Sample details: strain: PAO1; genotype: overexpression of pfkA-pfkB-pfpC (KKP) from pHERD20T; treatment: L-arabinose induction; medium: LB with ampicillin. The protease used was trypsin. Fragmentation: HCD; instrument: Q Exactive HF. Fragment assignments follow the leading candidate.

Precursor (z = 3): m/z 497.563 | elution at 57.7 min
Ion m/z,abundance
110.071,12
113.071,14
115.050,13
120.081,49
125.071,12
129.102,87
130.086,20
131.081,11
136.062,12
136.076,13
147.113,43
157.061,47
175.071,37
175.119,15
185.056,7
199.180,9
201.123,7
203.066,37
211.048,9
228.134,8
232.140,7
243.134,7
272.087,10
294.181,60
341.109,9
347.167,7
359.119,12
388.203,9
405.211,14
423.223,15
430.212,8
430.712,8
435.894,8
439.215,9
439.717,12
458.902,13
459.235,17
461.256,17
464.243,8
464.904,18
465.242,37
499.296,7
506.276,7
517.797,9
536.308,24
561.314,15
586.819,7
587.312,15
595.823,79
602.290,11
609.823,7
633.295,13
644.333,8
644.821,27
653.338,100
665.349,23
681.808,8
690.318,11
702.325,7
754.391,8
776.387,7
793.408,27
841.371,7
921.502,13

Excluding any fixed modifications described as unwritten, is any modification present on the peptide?
Yes. Present: phosphorylation on S3.

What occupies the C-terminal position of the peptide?
The residue is lysine (K).

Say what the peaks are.
| m/z | ion |
|---|---|
| 147.113 | y1 +K |
| 294.181 | y2 +F |
| 423.223 | y3 +E |
| 536.308 | y4 +L |
| 665.349 | y5 +E |
| 793.408 | y6 +Q |
| 921.502 | y7 +K |
| 461.256 | y7++ |
| 517.797 | y8++ +L |
| 561.314 | y9++ +S |
| 430.212 | y10+++ +S[Phospho] |
| 702.325 | y11++ +D |
| 203.066 | b2 +SD |
| 129.102 | y1-H2O |
| 130.086 | y1-NH3 |
| 405.211 | y3-H2O |
| 776.387 | y6-NH3 |
| 388.203 | y6-H2O++ |
| 595.823 | y10-H3PO4++ |
| 653.338 | y11-H3PO4++ |
| 185.056 | b2-H2O |
| 272.087 | b3-H3PO4 |
| 359.119 | b4-H3PO4 |
| 175.071 | a2 |
| 464.904 | precursor-H3PO4+++ |
| 201.123 | internal SL |
| 243.134 | internal EL |
| 120.081 | F immonium |

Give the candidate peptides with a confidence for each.
- SDS[Phospho]SLKQELEFK | 90%
- SDSS[Phospho]LKQELEFK | 5%
The fragments leave the site open.